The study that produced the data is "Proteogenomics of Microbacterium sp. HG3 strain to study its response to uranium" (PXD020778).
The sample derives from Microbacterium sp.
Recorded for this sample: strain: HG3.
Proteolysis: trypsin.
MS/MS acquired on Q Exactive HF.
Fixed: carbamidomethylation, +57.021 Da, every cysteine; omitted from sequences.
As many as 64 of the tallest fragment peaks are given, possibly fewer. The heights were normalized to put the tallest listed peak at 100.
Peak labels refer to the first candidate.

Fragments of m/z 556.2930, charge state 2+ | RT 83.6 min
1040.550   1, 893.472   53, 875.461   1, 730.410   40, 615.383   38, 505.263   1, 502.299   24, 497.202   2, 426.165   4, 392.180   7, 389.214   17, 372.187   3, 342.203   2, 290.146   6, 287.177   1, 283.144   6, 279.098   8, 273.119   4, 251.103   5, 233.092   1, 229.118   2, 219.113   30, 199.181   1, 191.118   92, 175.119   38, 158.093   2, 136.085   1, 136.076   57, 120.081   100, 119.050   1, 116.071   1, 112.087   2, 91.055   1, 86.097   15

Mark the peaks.
y1 +R at 175.119, y2 +D at 290.146, y3 +V at 389.214, y4 +L at 502.299, y5 +L at 615.383, y6 +D at 730.410, y7 +Y at 893.472, y8 +F at 1040.550, b2 +AF at 219.113, b4 +YD at 497.202, y1-NH3 at 158.093, y2-NH3 at 273.119, y3-NH3 at 372.187, y7-H2O at 875.461, a2 at 191.118, internal DL at 229.118, internal YD-CO at 251.103, internal YD at 279.098, internal DLL at 342.203, internal YDL at 392.180, internal FYD at 426.165, internal YDLL at 505.263, immonium L/I at 86.097, immonium R-NH3 at 112.087, immonium F at 120.081, immonium Y at 136.076

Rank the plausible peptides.
AFYDLLVDR
Assignment confidence: 0.99